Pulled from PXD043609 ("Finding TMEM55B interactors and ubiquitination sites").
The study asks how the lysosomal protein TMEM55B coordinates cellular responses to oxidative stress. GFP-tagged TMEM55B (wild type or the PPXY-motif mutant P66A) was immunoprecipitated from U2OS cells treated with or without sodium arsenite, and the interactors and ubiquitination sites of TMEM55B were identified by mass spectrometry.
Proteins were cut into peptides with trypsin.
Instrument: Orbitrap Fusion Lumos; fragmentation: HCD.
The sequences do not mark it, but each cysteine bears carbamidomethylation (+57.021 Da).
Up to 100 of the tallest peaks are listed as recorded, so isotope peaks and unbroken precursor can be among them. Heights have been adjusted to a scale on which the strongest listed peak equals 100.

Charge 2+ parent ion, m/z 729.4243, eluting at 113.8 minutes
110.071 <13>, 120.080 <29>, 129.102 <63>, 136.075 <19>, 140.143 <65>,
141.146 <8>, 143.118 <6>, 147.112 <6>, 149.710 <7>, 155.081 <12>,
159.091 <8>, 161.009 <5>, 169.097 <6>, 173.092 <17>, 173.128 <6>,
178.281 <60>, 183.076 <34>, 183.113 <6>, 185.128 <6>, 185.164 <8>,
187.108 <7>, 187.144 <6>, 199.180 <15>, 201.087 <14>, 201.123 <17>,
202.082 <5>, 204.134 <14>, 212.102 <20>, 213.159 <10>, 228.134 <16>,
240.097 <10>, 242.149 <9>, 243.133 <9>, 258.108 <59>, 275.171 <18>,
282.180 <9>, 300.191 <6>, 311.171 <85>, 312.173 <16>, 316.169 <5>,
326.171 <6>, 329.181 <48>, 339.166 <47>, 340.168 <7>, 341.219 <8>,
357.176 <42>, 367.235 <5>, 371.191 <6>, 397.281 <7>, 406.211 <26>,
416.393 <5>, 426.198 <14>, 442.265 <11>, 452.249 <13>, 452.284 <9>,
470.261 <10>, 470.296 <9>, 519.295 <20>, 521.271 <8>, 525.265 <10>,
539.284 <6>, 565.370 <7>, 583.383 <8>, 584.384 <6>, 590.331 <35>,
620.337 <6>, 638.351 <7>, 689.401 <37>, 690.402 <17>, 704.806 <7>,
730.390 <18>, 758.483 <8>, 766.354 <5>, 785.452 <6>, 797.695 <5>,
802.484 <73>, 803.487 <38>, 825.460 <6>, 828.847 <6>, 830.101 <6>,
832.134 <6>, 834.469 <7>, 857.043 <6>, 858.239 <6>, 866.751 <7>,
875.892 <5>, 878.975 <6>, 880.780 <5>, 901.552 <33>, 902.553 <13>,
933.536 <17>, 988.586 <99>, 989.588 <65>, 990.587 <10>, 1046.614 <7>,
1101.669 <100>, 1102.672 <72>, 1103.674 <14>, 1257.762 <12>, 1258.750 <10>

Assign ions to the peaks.
y1 +K 147.112 | y2 +G 204.134 | y3 +A 275.171 | y4 +M 406.211 | y5 +L 519.295 | y6 +A 590.331 | y7 +V 689.401 | y8 +L 802.484 | y9 +V 901.552 | y10 +S 988.586 | y11 +L 1101.669 | y13 +GV 1257.762 | b2 +EA 201.087 | b3 +G 258.108 | b4 +V 357.176 | b5 +L 470.261 | y1-H2O 129.102 | y2-NH3 187.108 | y8-NH3 785.452 | b2-H2O 183.076 | b3-H2O 240.097 | b4-H2O 339.166 | b5-H2O 452.249 | b6-H2O 539.284 | b7-H2O 638.351 | a2 173.092 | a4 329.181 | a5 442.265 | internal LS-CO 173.128 | internal LS-H2O 183.113 | internal AL 185.128 | internal VL-CO 185.164 | internal LS 201.123 | internal VL 213.159 | internal AGV 228.134 | internal VLS-H2O 282.180 | internal VLS 300.191 | internal ALM 316.169 | internal AGVL 341.219 | internal LVAL 397.281 | b4-H2O iso1 340.168 | y7 iso1 690.402 | y8 iso1 803.487 | y9 iso1 902.553 | y10 iso1 989.588 | y10 iso2 990.587 | y11 iso1 1102.672 | y11 iso2 1103.674

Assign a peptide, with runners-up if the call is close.
  EAGVLSVLVALMAGK, high

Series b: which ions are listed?
b2, b3, b4 and b5.

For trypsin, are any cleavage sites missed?
Zero missed sites.